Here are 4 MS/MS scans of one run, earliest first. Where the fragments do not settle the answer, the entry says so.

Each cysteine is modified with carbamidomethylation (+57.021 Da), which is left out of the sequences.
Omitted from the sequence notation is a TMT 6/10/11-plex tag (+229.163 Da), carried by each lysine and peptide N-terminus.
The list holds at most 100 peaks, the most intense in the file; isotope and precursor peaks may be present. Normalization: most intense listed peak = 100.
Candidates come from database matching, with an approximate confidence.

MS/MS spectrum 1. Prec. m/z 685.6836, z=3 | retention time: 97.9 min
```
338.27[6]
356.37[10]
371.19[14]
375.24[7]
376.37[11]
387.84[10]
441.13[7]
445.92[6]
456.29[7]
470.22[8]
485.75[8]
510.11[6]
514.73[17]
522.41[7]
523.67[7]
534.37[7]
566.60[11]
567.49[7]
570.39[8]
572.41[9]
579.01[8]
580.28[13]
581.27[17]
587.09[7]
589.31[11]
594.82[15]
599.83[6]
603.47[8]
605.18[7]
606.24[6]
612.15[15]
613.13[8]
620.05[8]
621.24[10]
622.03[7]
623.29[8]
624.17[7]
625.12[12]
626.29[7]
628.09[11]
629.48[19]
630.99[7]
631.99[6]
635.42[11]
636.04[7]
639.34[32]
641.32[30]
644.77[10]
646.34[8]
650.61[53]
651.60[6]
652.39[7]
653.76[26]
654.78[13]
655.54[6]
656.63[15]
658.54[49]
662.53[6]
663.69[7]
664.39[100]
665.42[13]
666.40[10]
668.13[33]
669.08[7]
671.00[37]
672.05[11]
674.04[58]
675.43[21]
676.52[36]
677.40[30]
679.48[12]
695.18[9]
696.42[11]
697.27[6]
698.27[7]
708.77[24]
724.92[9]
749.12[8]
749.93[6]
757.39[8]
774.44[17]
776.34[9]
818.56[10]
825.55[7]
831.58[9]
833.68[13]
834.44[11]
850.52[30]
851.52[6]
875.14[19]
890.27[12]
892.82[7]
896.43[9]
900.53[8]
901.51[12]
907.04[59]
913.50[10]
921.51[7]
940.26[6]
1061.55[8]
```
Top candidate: FVAQVM[+15.9949]IMNHPGEIHS
Estimated confidence: 60%
Alternatives: FVAQVMIM[+15.9949]NHPGEIHS - 35%
The doubt is over which residue is modified.
Peak labels (best match):
b14++	907.04
y6	639.34
y11++	641.32
b13++	850.52
b4	675.43
b5	774.44
y8	890.27
y3	356.37
y7	776.34
b6	921.51
y8++	445.92

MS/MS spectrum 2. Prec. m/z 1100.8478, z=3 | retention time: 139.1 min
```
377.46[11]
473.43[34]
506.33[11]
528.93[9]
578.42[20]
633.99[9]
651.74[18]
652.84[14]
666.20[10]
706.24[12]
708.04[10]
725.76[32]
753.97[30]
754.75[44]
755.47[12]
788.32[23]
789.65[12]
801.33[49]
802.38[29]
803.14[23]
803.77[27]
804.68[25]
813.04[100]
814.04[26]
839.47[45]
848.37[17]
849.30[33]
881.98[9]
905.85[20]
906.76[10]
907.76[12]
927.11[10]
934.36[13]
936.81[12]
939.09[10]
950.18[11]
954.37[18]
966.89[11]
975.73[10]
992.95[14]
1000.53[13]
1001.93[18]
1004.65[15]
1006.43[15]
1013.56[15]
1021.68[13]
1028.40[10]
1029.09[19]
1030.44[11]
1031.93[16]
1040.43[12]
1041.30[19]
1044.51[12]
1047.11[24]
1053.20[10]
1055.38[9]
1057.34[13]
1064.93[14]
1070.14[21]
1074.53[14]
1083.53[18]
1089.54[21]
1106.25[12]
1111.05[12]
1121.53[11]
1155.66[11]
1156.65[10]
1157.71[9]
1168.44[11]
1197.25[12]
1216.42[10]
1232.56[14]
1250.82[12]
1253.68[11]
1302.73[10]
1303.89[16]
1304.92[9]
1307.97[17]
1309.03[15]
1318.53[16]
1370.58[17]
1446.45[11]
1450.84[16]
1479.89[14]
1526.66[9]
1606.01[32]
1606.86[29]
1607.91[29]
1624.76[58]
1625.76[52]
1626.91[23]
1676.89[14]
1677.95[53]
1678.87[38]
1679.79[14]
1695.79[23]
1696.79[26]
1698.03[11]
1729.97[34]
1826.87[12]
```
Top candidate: LCALNPEAGFFGVAPGTSNESN[+0.9840]GNAM[+15.9949]AAMR
Estimated confidence: 45%
Alternatives: LCALNPEAGFFGVAPGTSNESN[+0.9840]GNAMAAM[+15.9949]R - 30%
The doubt is over which residue is modified.
Peak labels (best match):
y16++	813.04
y16	1624.76
y16 iso1	1625.76
b5	801.33
b11++	725.76
b13	1606.01
b5 iso1	802.38
b13 iso1	1606.86
y17 iso1	1696.79
y17	1695.79
y17++	848.37
y26++	1307.97
b24++	1318.53
b22++	1232.56
y29++	1479.89
b14	1676.89
y9-H2O	934.36
y25++	1250.82
b9	1155.66
b17++	966.89
y11	1168.44
y3	377.46
b10	1302.73
y6	666.20
b9 iso1	1156.65

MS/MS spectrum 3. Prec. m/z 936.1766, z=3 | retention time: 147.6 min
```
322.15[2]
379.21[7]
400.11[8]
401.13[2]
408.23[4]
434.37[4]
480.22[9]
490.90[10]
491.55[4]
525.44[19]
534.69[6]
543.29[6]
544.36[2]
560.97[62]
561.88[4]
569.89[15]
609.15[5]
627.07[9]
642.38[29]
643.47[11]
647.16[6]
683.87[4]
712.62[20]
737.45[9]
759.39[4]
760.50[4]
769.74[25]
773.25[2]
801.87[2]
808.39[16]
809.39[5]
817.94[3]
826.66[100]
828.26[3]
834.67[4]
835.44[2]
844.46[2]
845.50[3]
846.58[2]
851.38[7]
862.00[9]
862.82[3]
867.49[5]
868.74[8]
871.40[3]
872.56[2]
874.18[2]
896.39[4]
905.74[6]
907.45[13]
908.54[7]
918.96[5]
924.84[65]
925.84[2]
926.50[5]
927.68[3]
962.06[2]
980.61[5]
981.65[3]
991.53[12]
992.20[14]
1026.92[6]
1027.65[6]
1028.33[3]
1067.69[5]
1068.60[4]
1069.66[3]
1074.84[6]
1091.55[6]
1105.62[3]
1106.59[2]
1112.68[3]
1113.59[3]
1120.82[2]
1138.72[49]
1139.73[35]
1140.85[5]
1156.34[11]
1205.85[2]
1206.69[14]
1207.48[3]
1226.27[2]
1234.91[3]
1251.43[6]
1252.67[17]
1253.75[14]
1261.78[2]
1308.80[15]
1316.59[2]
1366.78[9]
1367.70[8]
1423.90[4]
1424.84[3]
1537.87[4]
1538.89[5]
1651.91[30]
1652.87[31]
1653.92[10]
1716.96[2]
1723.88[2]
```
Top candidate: TVIVPQLSAPGM[+15.9949]NPTFVAQETGFR selected as M+1
Estimated confidence: 75%
Alternatives: TVIVPQLSAPGM[+15.9949]N[+0.9840]PTFVAQETGFR - 10%
The extra dalton could be deamidation or an isotope peak.
Peak labels (best match):
b9	1138.72
b9 iso1	1139.73
b4	642.38
y11	1252.67
y7	808.39
b9++	569.89
y11 iso1	1253.75
y8	907.45
b4 iso1	643.47
b7++	490.90
y12	1366.78
y11++	627.07
y6	737.45
y4	480.22
y12 iso1	1367.70
y8 iso1	908.54
y3	379.21
b3	543.29
y7 iso1	809.39
b8	1067.69
b7	980.61
b8 iso1	1068.60
y12++	683.87
b7 iso1	981.65
b3 iso1	544.36
y2	322.15

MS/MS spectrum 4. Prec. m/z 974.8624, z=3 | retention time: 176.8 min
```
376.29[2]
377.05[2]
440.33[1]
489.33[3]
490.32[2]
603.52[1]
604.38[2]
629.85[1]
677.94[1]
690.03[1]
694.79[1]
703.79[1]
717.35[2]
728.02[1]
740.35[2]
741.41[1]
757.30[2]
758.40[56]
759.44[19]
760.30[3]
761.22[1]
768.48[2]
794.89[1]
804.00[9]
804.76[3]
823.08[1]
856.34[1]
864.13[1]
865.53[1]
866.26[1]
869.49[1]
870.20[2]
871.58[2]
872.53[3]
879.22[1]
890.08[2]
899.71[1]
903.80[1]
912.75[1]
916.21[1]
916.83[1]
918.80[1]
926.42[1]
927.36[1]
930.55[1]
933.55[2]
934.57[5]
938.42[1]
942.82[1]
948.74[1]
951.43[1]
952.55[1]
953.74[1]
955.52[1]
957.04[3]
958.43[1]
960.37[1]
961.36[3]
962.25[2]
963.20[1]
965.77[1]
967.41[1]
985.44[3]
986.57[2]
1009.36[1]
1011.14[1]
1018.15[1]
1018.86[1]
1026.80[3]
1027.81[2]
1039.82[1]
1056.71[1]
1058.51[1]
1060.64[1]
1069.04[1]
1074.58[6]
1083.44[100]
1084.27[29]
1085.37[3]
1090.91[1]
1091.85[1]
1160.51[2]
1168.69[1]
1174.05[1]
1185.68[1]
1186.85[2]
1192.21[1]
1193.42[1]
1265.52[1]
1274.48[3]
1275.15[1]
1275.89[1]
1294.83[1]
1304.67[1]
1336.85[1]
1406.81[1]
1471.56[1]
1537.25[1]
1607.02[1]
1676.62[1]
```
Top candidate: FLLNSPW[+3.9949]TTIEAMEANLPGDLK
Estimated confidence: 85%
Modifications: oxidation to kynurenine on W7
Error: +1.3 ppm
Backbone bonds with an ion: 7 of 21
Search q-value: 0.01
Peak labels:
b17++	1083.44
y5	758.40
y5 iso1	759.44
b12++	804.00
y7	985.44
b21++	1274.48
b16++	1026.80
y2	489.33
y6	871.58
b2	490.32
y1	376.29
y7 iso1	986.57

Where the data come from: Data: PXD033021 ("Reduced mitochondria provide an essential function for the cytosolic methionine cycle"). Material from Paratrimastix pyriformis was analysed. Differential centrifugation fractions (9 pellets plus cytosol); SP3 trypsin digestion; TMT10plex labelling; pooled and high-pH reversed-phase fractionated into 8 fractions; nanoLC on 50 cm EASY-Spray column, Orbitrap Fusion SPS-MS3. Sample conditions: material: cells; tmt channels: differential centrifugation subcellular fractions (LOPIT). Cleaved with trypsin. The measurements used Orbitrap Fusion as the mass spectrometer and CID for fragmentation. Fragment masses are of low resolution, good to about 0.5 m/z.